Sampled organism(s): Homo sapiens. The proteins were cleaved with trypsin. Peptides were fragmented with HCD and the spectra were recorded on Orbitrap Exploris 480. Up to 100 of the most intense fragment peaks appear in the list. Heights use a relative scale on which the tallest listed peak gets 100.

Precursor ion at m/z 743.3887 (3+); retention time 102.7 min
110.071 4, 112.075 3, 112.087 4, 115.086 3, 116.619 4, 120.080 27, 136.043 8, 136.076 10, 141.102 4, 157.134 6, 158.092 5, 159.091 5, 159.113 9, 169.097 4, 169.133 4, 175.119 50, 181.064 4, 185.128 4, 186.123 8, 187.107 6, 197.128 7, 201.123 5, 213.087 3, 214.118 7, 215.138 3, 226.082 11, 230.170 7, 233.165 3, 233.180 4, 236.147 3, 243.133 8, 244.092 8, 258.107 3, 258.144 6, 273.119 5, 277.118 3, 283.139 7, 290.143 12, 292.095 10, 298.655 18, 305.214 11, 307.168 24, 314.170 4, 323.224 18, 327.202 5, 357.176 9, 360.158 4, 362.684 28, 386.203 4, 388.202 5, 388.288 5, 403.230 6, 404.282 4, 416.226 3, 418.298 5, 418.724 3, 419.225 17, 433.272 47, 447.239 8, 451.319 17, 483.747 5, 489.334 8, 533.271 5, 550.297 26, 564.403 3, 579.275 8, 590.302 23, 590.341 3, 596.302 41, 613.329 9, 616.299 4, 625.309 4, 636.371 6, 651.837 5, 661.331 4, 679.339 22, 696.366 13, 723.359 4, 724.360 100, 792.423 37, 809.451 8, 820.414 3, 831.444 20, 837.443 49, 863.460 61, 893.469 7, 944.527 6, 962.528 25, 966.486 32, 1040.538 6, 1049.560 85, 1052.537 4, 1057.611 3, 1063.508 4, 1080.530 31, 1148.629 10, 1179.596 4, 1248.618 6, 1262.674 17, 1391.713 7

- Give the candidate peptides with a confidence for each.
  (tmtpro)-QM(diox)QLENVSVALEFLDR
Reliability: 0.90
Competing matches: -

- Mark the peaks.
  112.087 -> immonium R-NH3; 120.080 -> immonium F; 157.134 -> internal AL-CO; 158.092 -> y1-NH3; 159.113 -> internal VS-CO; 169.097 -> internal VS-H2O; 175.119 -> y1; 185.128 -> internal AL; 186.123 -> internal NV-CO; 187.107 -> internal VS; 214.118 -> internal NV; 215.138 -> internal LE-CO; 226.082 -> internal EN-H2O; 243.133 -> internal LE; 244.092 -> internal EN; 258.144 -> internal SVA; 273.119 -> y2-NH3; 277.118 -> internal EF; 290.143 -> y2; 292.095 -> internal M(diox)Q; 305.214 -> cleaved tag; 314.170 -> internal ALE; 357.176 -> internal LEN; 386.203 -> y3-NH3; 388.202 -> y6-NH3^2+; 403.230 -> y3; 433.272 -> b1; 533.271 -> y4-NH3; 550.297 -> y4; 579.275 -> b2-NH3; 596.302 -> b2; 661.331 -> y5-H2O; 679.339 -> y5; 696.366 -> y12^2+; 724.360 -> b3; 792.423 -> y6; 809.451 -> a4; 820.414 -> b4-NH3; 837.443 -> b4; 863.460 -> y7; 962.528 -> y8; 966.486 -> b5; 1049.560 -> y9; 1052.537 -> a6; 1063.508 -> b6-NH3; 1080.530 -> b6; 1148.629 -> y10; 1179.596 -> b7; 1248.618 -> b8-H2O; 1262.674 -> y11; 1391.713 -> y12

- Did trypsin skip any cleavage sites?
  Missed sites: 0.

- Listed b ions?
  b1, b2, b3, b4, b5, b6 and b7.

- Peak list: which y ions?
  y1, y2, y3, y4, y5, y6, y7, y8, y9, y10, y11 and y12.

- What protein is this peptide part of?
  Filamin-A (FLNA, P21333), residues 101 to 116 (shared; other genes: 1).